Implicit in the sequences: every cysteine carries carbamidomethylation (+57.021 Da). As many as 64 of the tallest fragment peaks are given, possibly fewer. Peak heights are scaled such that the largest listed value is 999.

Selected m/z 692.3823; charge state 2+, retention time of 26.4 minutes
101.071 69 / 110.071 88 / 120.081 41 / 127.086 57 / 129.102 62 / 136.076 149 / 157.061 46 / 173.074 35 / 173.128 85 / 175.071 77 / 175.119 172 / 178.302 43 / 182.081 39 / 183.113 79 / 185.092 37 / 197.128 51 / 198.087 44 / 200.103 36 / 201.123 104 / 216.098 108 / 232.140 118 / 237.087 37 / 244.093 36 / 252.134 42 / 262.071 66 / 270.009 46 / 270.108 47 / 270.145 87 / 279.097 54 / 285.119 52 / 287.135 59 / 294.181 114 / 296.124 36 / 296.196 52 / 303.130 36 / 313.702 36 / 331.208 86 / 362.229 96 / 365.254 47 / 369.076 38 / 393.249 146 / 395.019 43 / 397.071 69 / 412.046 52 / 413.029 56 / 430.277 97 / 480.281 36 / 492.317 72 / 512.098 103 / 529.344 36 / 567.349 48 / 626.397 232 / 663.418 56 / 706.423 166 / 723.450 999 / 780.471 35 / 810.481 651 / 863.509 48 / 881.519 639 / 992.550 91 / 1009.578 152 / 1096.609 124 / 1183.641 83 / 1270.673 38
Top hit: LSSSQASPPVVVGR - 0.99
Modifications: none | Theoretical neutral mass: 1382.7518 Da | Precursor mass error: -1.2 ppm | Share of listed intensity explained: 78% | Bonds covered: 13 of 13
Peak annotations:
101.071 69 <imm. Q> / 110.071 88 <unknown> / 120.081 41 <unknown> / 127.086 57 <unknown> / 129.102 62 <unknown> / 136.076 149 <unknown> / 157.061 46 <int SS-H2O> / 173.074 35 <unknown> / 173.128 85 <a2+> / 175.071 77 <int SS> / 175.119 172 <y1+> / 178.302 43 <unknown> / 182.081 39 <unknown> / 183.113 79 <b2-H2O+> / 185.092 37 <int SP> / 197.128 51 <int PV> / 198.087 44 <int SQ-H2O> / 200.103 36 <int QA> / 201.123 104 <b2+> / 216.098 108 <int SQ> / 232.140 118 <y2+> / 237.087 37 <unknown> / 244.093 36 <unknown> / 252.134 42 <unknown> / 262.071 66 <unknown> / 270.009 46 <unknown> / 270.108 47 <unknown> / 270.145 87 <b3-H2O+> / 279.097 54 <unknown> / 285.119 52 <int SSQ-H2O> / 287.135 59 <int SQA> / 294.181 114 <int PPV> / 296.124 36 <unknown> / 296.196 52 <int PVV> / 303.130 36 <int SSQ> / 313.702 36 <unknown> / 331.208 86 <y3+> / 362.229 96 <y7++> / 365.254 47 <unknown> / 369.076 38 <unknown> / 393.249 146 <int PPVV> / 395.019 43 <unknown> / 397.071 69 <unknown> / 412.046 52 <unknown> / 413.029 56 <unknown> / 430.277 97 <y4+> / 480.281 36 <unknown> / 492.317 72 <int PPVVV> / 512.098 103 <unknown> / 529.344 36 <y5+> / 567.349 48 <unknown> / 626.397 232 <y6+> / 663.418 56 <unknown> / 706.423 166 <y7-NH3+> / 723.450 999 <y7+> / 780.471 35 <unknown> / 810.481 651 <y8+> / 863.509 48 <y9-H2O+> / 881.519 639 <y9+> / 992.550 91 <y10-NH3+> / 1009.578 152 <y10+> / 1096.609 124 <y11+> / 1183.641 83 <y12+> / 1270.673 38 <y13+>

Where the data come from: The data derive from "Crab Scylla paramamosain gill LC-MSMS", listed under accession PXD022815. Organism: Scylla paramamosain. Gill proteins extracted with 8 M urea and sonication, cleaned up, separated by SDS-PAGE in five fractions, in-gel trypsin digestion, fractions pooled; C18 nanoLC with 194 min gradient on Orbitrap Fusion Lumos, DDA HCD; MaxQuant LFQ. Proteins were digested with trypsin. Instrument used: Orbitrap Fusion Lumos. Fragmentation used: HCD.